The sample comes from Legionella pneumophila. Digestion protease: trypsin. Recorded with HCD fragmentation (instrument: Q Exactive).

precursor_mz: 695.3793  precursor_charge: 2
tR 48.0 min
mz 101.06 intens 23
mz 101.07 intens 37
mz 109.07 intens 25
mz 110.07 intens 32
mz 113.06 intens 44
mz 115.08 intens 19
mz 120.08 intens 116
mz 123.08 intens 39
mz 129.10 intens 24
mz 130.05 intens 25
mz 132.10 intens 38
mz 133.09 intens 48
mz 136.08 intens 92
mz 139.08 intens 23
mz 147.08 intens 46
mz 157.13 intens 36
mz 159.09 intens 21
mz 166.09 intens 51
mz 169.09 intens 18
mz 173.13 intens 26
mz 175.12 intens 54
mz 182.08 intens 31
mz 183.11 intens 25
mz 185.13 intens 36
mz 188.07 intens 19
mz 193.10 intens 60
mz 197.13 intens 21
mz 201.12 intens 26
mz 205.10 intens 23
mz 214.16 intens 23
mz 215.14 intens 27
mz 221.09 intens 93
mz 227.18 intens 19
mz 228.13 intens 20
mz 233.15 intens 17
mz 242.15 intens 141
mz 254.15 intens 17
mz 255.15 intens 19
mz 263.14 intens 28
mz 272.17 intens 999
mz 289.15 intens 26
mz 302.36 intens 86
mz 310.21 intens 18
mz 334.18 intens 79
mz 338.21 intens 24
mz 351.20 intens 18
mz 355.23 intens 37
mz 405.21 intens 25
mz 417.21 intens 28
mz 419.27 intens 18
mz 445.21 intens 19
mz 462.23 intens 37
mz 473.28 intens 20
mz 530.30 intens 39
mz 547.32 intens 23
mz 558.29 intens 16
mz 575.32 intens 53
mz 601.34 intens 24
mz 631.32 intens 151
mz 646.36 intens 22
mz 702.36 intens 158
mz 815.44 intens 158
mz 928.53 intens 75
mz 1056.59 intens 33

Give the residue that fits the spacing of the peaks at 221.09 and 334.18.
The gap amounts to 113.09; the matching residue is leucine or isoleucine (L/I) at residue mass 113.08.

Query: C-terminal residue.
That is arginine (R).

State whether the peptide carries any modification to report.
Negative.

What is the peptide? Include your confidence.
GYIQLLAPFDPR [secure, 99%]

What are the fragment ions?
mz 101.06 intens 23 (?)
mz 101.07 intens 37 (Imm-Q)
mz 109.07 intens 25 (?)
mz 110.07 intens 32 (?)
mz 113.06 intens 44 (?)
mz 115.08 intens 19 (?)
mz 120.08 intens 116 (Imm-F)
mz 123.08 intens 39 (?)
mz 129.10 intens 24 (?)
mz 130.05 intens 25 (?)
mz 132.10 intens 38 (?)
mz 133.09 intens 48 (?)
mz 136.08 intens 92 (Imm-Y)
mz 139.08 intens 23 (?)
mz 147.08 intens 46 (?)
mz 157.13 intens 36 (int. LA-CO)
mz 159.09 intens 21 (?)
mz 166.09 intens 51 (?)
mz 169.09 intens 18 (?)
mz 173.13 intens 26 (?)
mz 175.12 intens 54 (y1)
mz 182.08 intens 31 (?)
mz 183.11 intens 25 (?)
mz 185.13 intens 36 (int. LA)
mz 188.07 intens 19 (?)
mz 193.10 intens 60 (a2)
mz 197.13 intens 21 (?)
mz 201.12 intens 26 (?)
mz 205.10 intens 23 (?)
mz 214.16 intens 23 (int. IQ-CO)
mz 215.14 intens 27 (?)
mz 221.09 intens 93 (b2)
mz 227.18 intens 19 (int. LL)
mz 228.13 intens 20 (?)
mz 233.15 intens 17 (?)
mz 242.15 intens 141 (int. IQ)
mz 254.15 intens 17 (?)
mz 255.15 intens 19 (y2-NH3)
mz 263.14 intens 28 (?)
mz 272.17 intens 999 (y2)
mz 289.15 intens 26 (?)
mz 302.36 intens 86 (?)
mz 310.21 intens 18 (?)
mz 334.18 intens 79 (b3)
mz 338.21 intens 24 (?)
mz 351.20 intens 18 (?)
mz 355.23 intens 37 (int. IQL)
mz 405.21 intens 25 (int. YIQ)
mz 417.21 intens 28 (?)
mz 419.27 intens 18 (?)
mz 445.21 intens 19 (b4-NH3)
mz 462.23 intens 37 (b4)
mz 473.28 intens 20 (?)
mz 530.30 intens 39 (?)
mz 547.32 intens 23 (a5)
mz 558.29 intens 16 (b5-NH3)
mz 575.32 intens 53 (b5)
mz 601.34 intens 24 (?)
mz 631.32 intens 151 (y5)
mz 646.36 intens 22 (?)
mz 702.36 intens 158 (y6)
mz 815.44 intens 158 (y7)
mz 928.53 intens 75 (y8)
mz 1056.59 intens 33 (y9)

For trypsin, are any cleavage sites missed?
No, none.